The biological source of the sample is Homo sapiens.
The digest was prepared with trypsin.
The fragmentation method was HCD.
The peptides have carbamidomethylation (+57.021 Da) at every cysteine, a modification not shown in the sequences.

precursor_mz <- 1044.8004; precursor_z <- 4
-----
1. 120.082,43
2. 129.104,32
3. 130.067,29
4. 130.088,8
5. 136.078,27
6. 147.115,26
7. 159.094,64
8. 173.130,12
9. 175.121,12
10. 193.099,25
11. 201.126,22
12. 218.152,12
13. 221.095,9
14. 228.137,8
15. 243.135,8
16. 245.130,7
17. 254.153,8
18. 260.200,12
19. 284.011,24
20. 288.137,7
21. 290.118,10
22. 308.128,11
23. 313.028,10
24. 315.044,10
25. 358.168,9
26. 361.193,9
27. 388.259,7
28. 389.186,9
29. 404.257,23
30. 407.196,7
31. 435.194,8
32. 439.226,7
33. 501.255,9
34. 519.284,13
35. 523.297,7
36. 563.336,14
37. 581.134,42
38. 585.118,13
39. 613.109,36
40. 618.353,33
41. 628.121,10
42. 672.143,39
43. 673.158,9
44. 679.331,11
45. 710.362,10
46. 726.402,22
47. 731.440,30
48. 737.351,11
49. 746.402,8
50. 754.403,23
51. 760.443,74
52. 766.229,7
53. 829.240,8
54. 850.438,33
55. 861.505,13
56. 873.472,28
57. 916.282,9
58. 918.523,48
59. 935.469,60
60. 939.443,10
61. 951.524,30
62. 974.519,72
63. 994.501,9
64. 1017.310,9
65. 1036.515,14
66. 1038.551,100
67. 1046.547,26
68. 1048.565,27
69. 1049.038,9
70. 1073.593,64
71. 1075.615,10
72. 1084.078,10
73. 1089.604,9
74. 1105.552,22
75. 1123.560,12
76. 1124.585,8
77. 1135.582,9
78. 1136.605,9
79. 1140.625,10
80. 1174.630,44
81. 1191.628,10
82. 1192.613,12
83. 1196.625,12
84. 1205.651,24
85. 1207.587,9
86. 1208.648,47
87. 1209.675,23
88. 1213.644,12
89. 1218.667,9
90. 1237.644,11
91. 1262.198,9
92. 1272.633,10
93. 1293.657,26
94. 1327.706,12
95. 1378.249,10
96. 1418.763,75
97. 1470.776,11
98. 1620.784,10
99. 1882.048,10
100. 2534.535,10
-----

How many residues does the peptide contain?
It has 36 residues.

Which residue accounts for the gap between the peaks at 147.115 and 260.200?
Gap of 113.085 observed, consistent with residue mass 113.084 for leucine or isoleucine (L/I).

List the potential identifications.
GYSVKSDIWSLGITM[Oxidation]IELAILRFPYDSWGTPFQQLK
Confidence in the match: 99%
Other contenders: none close

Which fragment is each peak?
- 760.443: y6
- 159.094: imm. W
- 935.469: y15^2
- 918.523: y8
- 120.082: imm. F
- 850.438: b8
- 129.104: y1-18
- 1048.565: y17^2
- 136.078: imm. Y
- 147.115: y1
- 1293.657: b12
- 193.099: a2
- 754.403: b14^2
- 1105.552: b10-18
- 1036.515: b9
- 1123.560: b10
- 260.200: y2
- 1196.625: y20-17^2
- 1470.776: y25^2
- 737.351: b7
- 308.128: b3
- 1191.628: y10
- 290.118: b3-18
- 1084.078: y18^2
- 1140.625: y19^2
- 389.186: b4-18
- 221.095: b2
- 130.088: y1-17
- 388.259: y3
- 407.196: b4